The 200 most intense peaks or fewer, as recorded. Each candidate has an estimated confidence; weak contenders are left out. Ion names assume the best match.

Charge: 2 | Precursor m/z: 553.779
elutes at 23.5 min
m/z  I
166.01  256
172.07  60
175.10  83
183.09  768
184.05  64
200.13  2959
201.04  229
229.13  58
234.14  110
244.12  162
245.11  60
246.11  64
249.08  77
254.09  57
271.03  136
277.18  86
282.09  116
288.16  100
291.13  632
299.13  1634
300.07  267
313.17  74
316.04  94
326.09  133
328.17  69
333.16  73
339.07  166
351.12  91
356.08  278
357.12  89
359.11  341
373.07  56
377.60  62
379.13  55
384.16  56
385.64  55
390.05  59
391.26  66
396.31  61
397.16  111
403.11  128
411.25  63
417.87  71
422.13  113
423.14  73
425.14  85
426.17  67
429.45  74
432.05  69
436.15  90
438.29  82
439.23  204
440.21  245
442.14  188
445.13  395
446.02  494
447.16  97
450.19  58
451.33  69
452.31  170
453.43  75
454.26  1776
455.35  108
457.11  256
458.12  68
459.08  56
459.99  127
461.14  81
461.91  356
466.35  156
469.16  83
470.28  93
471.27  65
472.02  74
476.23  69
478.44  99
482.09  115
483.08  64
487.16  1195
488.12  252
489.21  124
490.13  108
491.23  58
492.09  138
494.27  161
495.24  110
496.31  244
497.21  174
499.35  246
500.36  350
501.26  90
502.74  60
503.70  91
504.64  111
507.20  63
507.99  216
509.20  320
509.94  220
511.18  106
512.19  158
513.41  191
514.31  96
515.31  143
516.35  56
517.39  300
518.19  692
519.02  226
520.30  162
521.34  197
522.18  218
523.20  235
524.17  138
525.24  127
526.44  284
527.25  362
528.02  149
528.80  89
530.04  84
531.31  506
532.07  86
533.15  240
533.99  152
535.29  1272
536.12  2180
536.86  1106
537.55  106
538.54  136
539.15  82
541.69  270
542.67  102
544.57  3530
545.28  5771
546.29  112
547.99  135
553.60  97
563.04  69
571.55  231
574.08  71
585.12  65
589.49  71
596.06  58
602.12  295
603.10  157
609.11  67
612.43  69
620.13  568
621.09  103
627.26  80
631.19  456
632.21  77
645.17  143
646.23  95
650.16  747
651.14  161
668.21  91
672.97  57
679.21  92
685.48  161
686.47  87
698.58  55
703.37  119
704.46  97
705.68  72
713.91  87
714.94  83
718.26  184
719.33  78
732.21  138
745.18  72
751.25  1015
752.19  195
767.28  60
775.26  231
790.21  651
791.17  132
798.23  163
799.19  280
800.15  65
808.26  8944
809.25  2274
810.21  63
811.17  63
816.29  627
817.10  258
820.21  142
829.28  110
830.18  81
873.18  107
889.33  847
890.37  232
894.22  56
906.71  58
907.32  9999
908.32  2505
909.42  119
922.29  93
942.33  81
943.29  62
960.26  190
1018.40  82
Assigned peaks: y(3)+ +GSK 291.13 | y(5)+ +PV 487.16 | y(6)+ +M(+31.99) 650.16 | y(7)+ +T 751.25 | y(8)+ +G 808.26 | y(9)+ +V 907.32 | y(9)++ 454.26 | y(10)++ +Q 518.19 | b(2)+ +AQ 200.13 | b(3)+ +V 299.13 | b(4)+ +G 356.08 | b(5)+ +T 457.11 | b(6)+ +M(+31.99) 620.13 | b(8)+ +PV 816.29 | y(8)-H2O+ 790.21 | y(9)-H2O+ 889.33 | b(2)-NH3+ 183.09 | b(6)-H2O+ 602.12 | b(8)-NH3+ 799.19 | precursor-H2O++ 544.57 | b(4)+ iso1 357.12 | b(5)+ iso1 458.12 | y(5)+ iso1 488.12 | b(6)+ iso1 621.09 | y(6)+ iso1 651.14 | y(7)+ iso1 752.19 | y(8)-H2O+ iso1 791.17 | b(8)-NH3+ iso1 800.15 | y(8)+ iso1 809.25 | b(8)+ iso1 817.10 | y(9)+ iso1 908.32
Best hit: AQVGTM(+31.99)PVGSK - high, 90%
Modifications: dioxidation on M6 | Chemical formula: C45H79N13O17S | Calculated monoisotopic mass: 1105.5438 Da | Bonds covered: 7 of 10 | Protein match: Periplasmic serine endoprotease DegP (degP, P0C0V1) | Position in protein: 352-362 | Organism: Escherichia coli | Neutral mass: 1105.543 Da

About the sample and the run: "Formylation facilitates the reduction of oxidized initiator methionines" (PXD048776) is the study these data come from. The analysed material came from Escherichia coli. Sample details: method: C18 nanoLC, Orbitrap Fusion Lumos, positive mode, DDA CID. Cleaved with trypsin. Fragment ions were generated by CID. Fragment m/z values are accurate only to about 0.5.